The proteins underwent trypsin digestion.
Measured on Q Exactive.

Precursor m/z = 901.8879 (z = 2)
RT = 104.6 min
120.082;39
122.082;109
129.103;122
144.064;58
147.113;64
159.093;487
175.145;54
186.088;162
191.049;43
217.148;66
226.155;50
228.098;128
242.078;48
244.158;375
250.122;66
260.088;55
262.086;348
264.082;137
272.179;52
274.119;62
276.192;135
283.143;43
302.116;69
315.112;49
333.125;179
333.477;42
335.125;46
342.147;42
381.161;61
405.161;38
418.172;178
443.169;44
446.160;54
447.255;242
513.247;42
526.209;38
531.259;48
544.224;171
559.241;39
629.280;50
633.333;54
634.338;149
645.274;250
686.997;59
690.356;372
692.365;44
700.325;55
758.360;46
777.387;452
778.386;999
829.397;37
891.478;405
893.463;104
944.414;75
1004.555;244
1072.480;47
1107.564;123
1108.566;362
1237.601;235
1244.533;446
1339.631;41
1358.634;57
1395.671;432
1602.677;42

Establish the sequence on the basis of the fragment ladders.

Precursor: m/z 901.8879; charge: 2+; neutral mass: 1801.761 Da.

y series read C-terminus first; origin at water plus a proton (19.018):
y1 147.113: +128.095 = K
y2 250.122: +103.009 = C
y3 381.161: +131.039 = M
y4 544.224: +163.063 = Y
y5 645.274: +101.050 = T
y6 758.360: +113.086 = L/I
y7 829.397: +71.037 = A
y8 944.414: +115.017 = D
y9 1072.480: +128.066 = Q
y11 1244.533: +172.053 = a gap consistent with D + G
From the last y ion to the whole peptide (MH+): 558.24 = a gap, left open

From a start of one proton (1.007), the b ions read from the N-terminal end:
b ion 260.088: +259.081 = a gap consistent with M + Q
b ion 446.160: +186.072 = W
b ion 559.241: +113.081 = L/I

These singly charged ions give only part of the sequence: (259.081 Da)WL(172.053 Da)QDALTYMCK. L is written for L/I.

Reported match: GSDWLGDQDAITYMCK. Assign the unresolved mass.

259.081: GSD, 259.080 by calculation
172.053: GD, 172.048 by calculation
The whole peptide comes to 1801.765 Da, against 1801.761 measured.

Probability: 99%
Matched peaks:
ion	m/z
y1	147.113
y2	250.122
y3	381.161
y4	544.224
y5	645.274
y6	758.360
y7	829.397
y8	944.414
y9	1072.480
y11	1244.533
b3	260.088
b4	446.160
b5	559.241
y1-18	129.103
b3-18	242.078
a4	418.172
a5	531.259
immonium W	159.093